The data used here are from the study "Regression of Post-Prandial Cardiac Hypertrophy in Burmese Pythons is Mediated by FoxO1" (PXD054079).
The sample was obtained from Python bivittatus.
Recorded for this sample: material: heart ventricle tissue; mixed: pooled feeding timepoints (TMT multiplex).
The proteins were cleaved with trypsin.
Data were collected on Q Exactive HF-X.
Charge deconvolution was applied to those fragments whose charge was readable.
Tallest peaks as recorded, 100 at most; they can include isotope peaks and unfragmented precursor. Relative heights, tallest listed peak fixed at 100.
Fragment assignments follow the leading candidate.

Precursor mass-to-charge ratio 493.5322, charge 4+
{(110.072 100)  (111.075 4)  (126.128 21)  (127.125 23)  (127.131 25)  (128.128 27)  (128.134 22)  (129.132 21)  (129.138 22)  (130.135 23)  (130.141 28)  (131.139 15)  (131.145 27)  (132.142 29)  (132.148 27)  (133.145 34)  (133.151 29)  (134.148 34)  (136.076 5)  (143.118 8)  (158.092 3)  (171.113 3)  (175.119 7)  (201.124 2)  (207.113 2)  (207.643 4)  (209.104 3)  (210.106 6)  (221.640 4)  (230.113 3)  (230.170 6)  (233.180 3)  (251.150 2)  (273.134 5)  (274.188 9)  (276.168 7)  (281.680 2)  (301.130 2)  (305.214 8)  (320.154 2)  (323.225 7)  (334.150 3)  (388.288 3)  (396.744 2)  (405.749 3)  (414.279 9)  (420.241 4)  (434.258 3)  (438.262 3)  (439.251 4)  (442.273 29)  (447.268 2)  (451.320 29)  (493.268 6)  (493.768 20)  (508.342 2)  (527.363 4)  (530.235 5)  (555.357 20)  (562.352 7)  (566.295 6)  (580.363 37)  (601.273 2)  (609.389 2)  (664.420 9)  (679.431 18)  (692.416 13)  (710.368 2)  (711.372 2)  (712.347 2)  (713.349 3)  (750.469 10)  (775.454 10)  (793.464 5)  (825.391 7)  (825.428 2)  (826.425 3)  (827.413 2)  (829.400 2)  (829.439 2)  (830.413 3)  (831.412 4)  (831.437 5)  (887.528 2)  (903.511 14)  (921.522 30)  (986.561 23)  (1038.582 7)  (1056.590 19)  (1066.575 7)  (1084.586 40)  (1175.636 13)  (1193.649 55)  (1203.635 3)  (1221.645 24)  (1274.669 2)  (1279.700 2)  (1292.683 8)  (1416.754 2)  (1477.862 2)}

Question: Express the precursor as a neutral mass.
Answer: Take the m/z, subtract 1.00728, multiply what remains by 4, and you get 1970.100 Da.

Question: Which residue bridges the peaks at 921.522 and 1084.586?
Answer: The gap is 163.064, which matches tyrosine (Y), residue mass 163.063.

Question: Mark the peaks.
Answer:
451.32 → y1
580.36 → y2
679.43 → y3
750.47 → y4
887.53 → y5
1279.70 → y8
1416.75 → y9
442.27 → b1
221.64 → b1²⁺
555.36 → b2
692.42 → b3
793.46 → b4
921.52 → b5
1084.59 → b6
1221.65 → b7
1292.68 → b8
562.35 → y2-H2O
281.68 → y2-H2O²⁺
775.45 → b4-H2O
903.51 → b5-H2O
1066.58 → b6-H2O
1203.64 → b7-H2O
1274.67 → b8-H2O
414.28 → a1
527.36 → a2
664.42 → a3
1056.59 → a6
1193.65 → a7
143.12 → int(AV-CO)
171.11 → int(AV)
209.10 → int(HA)
230.11 → int(TQ)
251.15 → int(LH)
273.13 → int(YH-CO)
301.13 → int(YH)
530.24 → int(HTQY)
110.07 → imm. H
136.08 → imm. Y
305.21 → whole tag
126.13 → tag reporter
127.13 → tag reporter
127.13 → tag reporter
128.13 → tag reporter
128.13 → tag reporter
129.13 → tag reporter
129.14 → tag reporter
130.14 → tag reporter
130.14 → tag reporter
131.14 → tag reporter
131.15 → tag reporter
132.14 → tag reporter
132.15 → tag reporter
133.15 → tag reporter
133.15 → tag reporter
134.15 → tag reporter
111.08 → imm. H M+1

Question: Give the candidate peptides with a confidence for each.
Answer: [TMTpro]-HLHTQYHAVEK[TMTpro]
Probability: 0.99
Next best: none